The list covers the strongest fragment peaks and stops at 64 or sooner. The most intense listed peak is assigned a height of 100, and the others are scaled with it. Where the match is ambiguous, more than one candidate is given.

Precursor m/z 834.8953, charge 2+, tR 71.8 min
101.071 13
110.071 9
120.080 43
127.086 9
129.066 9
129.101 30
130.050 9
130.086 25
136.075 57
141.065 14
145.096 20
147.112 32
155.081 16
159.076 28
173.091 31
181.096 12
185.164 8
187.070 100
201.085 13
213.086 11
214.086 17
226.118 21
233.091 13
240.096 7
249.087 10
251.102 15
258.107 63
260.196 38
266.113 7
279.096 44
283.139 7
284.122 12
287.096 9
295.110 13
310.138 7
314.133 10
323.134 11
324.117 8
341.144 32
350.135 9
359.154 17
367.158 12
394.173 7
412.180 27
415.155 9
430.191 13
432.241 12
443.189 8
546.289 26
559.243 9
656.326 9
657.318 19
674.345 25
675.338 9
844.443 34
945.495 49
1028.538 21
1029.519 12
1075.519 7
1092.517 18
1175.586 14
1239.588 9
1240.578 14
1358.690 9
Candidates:
- GEATAFM[Oxidation]TGIQNGDLK - very high
Chemical formula: C70H113N19O26S | Theoretical neutral mass: 1667.7825 Da | Bonds covered: 11 of 15 | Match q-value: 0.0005 | Observed mass: 1667.776 Da
Peak labels:
b_2: 187.070
b_3: 258.107
y_9: 945.495
immonium F: 120.080
y_2: 260.196
y_8: 844.443
y_1: 147.112
b_4-H2O: 341.144
internal AT: 173.091
y_1-H2O: 129.101
a_2: 159.076
b_5-H2O: 412.180
y_5: 546.289
y_6: 674.345
y_1-NH3: 130.086
y_10-CH4SO: 1028.538
internal AT-CO: 145.096
y_6-NH3: 657.318
b_4: 359.154
internal AT-H2O: 155.081
internal FM[Oxidation]: 295.110
b_5: 430.191
immonium Q: 101.071
internal EA: 201.085
y_4: 432.241
internal M[Oxidation]T: 249.087
y_11: 1239.588
b_6-H2O: 559.243
y_6-H2O: 656.326
internal NGD: 287.096
internal QNGD: 415.155
b_3-H2O: 240.096

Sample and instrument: Enzyme: trypsin. Fragmentation: HCD; instrument: Q Exactive.